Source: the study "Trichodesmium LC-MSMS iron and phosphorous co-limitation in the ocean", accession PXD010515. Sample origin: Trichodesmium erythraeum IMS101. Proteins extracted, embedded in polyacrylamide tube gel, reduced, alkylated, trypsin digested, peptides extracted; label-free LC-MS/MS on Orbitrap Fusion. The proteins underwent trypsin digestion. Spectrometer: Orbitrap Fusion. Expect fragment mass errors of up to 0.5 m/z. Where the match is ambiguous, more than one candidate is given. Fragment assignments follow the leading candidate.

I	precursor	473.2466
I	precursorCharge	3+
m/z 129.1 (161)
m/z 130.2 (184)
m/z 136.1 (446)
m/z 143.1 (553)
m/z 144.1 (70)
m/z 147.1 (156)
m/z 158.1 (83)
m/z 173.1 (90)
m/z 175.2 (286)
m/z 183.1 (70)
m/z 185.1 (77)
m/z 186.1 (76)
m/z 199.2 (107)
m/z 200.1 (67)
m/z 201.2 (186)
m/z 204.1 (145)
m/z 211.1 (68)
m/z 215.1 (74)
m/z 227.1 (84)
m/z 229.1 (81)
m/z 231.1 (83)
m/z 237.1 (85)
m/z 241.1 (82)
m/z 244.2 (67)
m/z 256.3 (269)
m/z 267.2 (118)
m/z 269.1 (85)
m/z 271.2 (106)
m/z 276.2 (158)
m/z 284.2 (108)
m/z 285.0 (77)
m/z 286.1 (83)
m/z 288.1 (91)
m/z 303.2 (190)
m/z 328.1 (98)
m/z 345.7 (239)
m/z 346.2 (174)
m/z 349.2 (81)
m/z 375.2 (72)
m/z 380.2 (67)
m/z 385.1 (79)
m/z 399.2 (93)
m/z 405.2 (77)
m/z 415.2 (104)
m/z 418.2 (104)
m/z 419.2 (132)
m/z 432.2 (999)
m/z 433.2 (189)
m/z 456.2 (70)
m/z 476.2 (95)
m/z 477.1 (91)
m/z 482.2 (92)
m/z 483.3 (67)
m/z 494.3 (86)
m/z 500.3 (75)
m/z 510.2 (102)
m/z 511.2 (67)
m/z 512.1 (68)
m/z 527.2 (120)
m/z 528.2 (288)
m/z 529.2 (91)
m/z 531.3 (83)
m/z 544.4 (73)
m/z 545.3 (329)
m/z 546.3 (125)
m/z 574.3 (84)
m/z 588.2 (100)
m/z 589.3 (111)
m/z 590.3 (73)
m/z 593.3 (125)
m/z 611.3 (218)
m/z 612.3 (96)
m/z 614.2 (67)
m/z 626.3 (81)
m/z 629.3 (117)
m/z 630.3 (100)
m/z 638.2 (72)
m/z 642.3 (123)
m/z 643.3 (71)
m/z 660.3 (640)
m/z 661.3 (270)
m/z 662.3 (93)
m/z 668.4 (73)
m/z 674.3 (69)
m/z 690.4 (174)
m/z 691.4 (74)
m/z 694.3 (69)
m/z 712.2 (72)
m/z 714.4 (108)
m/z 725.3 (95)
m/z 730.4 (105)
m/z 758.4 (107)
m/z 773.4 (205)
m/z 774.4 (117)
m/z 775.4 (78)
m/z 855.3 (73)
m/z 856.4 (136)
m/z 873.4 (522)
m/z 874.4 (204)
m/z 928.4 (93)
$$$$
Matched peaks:
y4+: 432.2
y6+: 660.3
b7+: 873.4
y5+: 545.3
b4+: 528.2
y1+: 175.2
y6+ isotope: 661.3
b5-H2O+: 611.3
b7+ isotope: 874.4
y4+ isotope: 433.2
y5+ isotope: 546.3
b5+: 629.3
b6+: 758.4
y2-NH3+: 271.2
y4-NH3+: 415.2
y9++ or b4-H2O+: 510.2
b3+: 399.2
y2+: 288.1
b4+ isotope: 529.2
b2-NH3+: 269.1
y1-NH3+: 158.1
b2+: 286.1
a4+: 500.3
b7-H2O+: 855.3
y3+: 375.2
Peptide candidates:
  ERLETEDLGSLR - very strong, 99%
Mods: none
Chemical formula: C58H100N18O23
Precursor error: -2.0 ppm
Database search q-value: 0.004
Protein: Gas vesicle protein GvpN (Tery_2334, Q112L9)
Location: 228-239
Species: Trichodesmium erythraeum
Observed mass: 1416.718 Da